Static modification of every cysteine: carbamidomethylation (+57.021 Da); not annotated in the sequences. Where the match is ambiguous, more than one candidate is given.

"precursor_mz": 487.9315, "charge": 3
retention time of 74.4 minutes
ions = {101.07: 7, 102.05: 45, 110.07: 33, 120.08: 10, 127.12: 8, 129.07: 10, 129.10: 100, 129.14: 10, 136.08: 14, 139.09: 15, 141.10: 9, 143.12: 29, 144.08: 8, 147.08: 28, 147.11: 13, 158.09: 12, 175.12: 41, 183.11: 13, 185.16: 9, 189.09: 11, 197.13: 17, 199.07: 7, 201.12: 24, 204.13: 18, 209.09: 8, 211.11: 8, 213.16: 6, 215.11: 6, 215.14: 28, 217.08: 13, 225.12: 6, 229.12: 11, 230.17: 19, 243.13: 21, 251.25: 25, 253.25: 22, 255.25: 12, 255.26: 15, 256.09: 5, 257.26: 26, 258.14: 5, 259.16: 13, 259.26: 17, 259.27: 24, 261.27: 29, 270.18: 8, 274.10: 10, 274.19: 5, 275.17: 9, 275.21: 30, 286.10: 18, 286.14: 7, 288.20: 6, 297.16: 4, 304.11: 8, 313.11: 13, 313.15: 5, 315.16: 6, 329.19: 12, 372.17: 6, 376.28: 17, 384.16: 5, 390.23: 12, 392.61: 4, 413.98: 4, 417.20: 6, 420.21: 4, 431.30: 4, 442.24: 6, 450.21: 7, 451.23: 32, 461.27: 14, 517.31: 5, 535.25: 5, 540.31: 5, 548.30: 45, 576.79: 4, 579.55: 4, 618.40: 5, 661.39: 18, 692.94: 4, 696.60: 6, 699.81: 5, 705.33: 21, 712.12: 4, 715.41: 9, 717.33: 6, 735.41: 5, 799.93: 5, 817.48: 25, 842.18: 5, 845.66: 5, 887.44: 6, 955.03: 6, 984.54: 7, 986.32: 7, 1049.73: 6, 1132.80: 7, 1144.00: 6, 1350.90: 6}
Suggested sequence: SSEIEVGVISADKK - firm, 98%
Elemental formula: C62H108N16O24
Theoretical neutral mass: 1460.7722 Da
Mass error: +0.3 ppm
Intensity explained: 28%
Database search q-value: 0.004
Protein match: 20S proteasome subunit alpha 1 (MGAL_10B071833, A0A8B6F3A2)
Protein positions: 186-199
Neutral mass: 1460.773 Da
Fragment matches: 129.10 [y1-H2O], 102.05 [immonium E], 548.30 [y5], 275.21 [y2], 147.08 [a2], 817.48 [y8], 661.39 [y6], 286.10 [b3-H2O], 461.27 [y4], 147.11 [y1], 390.23 [y3], 304.11 [b3], 417.20 [b4]

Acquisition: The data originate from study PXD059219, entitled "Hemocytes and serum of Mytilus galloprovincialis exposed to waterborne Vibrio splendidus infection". The analysed material came from Mytilus galloprovincialis. Digestion of the proteins employed trypsin. Data were collected on LTQ Orbitrap Elite.